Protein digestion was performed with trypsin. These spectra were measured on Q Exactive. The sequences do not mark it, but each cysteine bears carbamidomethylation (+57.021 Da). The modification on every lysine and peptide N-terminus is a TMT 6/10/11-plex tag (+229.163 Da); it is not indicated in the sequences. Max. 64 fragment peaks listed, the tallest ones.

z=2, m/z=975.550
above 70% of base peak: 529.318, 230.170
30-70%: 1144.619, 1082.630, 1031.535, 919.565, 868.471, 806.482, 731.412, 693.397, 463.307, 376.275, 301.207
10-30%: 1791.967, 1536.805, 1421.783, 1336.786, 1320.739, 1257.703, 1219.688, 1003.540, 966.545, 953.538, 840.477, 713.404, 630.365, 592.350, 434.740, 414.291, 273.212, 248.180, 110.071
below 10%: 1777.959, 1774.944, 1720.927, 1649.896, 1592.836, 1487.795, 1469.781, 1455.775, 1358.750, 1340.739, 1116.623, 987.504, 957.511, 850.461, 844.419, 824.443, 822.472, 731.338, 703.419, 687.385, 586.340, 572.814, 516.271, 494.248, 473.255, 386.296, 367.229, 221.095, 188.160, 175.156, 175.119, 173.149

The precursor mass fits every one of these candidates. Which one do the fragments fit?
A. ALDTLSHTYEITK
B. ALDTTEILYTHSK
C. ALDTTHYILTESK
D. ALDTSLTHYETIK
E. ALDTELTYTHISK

ALDTTHYILTESK, choice C. Series b and y, matched ions: 9 for A, 13 for B, 26 for C, 9 for D and 11 for E.

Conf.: very strong, 99%
Assignments:
m/z 230.17: intact tag
m/z 529.32: b3
m/z 806.48: y5
m/z 868.47: b6
m/z 693.40: y4
m/z 1082.63: y7
m/z 463.31: y2
m/z 919.57: y6
m/z 1031.54: b7
m/z 731.41: b5
m/z 376.28: y1
m/z 1144.62: b8
m/z 301.21: b1
m/z 1219.69: y8
m/z 1421.78: y10
m/z 630.37: b4
m/z 966.55: precursor-H2O++
m/z 592.35: y3
m/z 414.29: b2
m/z 1257.70: b9
m/z 840.48: a6
m/z 110.07: imm H
m/z 1003.54: a7
m/z 273.21: a1
m/z 713.40: b5-H2O
m/z 1320.74: y9
m/z 1536.81: y11
m/z 434.74: b6++
m/z 703.42: a5
m/z 850.46: b6-H2O
m/z 516.27: b7++
m/z 1340.74: b10-H2O
m/z 1487.80: b11
m/z 386.30: a2
m/z 1649.90: y12
m/z 1116.62: a8
m/z 572.81: b8++
m/z 1358.75: b10
m/z 1469.78: b11-H2O